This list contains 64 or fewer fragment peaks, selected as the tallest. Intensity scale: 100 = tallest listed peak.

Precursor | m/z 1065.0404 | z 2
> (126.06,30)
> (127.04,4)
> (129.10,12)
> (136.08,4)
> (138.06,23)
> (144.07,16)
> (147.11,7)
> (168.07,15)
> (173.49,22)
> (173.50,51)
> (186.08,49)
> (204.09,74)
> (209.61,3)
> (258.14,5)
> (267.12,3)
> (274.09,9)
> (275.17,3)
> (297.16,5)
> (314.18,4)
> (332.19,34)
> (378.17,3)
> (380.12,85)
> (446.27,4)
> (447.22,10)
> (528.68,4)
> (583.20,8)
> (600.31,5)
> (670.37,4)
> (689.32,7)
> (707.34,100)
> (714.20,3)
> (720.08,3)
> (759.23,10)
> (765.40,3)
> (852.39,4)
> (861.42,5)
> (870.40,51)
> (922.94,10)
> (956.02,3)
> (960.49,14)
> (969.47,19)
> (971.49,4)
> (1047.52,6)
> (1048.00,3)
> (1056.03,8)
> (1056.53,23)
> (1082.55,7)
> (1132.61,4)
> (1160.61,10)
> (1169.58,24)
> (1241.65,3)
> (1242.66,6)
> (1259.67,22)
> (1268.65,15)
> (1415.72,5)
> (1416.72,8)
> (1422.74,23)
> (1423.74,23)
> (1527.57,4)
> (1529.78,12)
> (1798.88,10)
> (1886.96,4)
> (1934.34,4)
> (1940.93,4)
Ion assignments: 707.34 -> y6, 870.40 -> y7, 332.19 -> y3, 1169.58 -> y10, 1056.53 -> precursor-NH3(2+), 1423.74 -> b13 13C, 1422.74 -> b13, 1259.67 -> b12, 969.47 -> y8, 1268.65 -> y11, 960.49 -> b9, 129.10 -> y1-H2O, 1160.61 -> b11, 447.22 -> y4, 1798.88 -> y16-NH3, 1056.03 -> precursor-H2O(2+), 1416.72 -> y12 13C, 689.32 -> y6-H2O, 147.11 -> y1, 1082.55 -> y9, 1242.66 -> b12-NH3, 1047.52 -> b10, 1415.72 -> y12, 861.42 -> b8, 258.14 -> y2-NH3, 600.31 -> b6, 297.16 -> b3-NH3, 314.18 -> b3, 852.39 -> y7-H2O, 136.08 -> immonium Y, 1132.61 -> a11, 275.17 -> y2
Assignment: KNAGTQNFVSIVYPYDGQK - confident
PTMs: none; Molecular formula: C96H145N25O30; Monoisotopic mass: 2128.0589 Da; Mass error: +3.4 ppm; Explained intensity: 50%; Cleavages seen: 13 of 18; Precursor neutral mass: 2128.066 Da; Order not fixed by the main ion series: K1-A3, G4-Q6, P14-Y15

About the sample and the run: Proteins were subjected to digestion with trypsin. The instrument in this experiment was Orbitrap Fusion; ions were fragmented by HCD.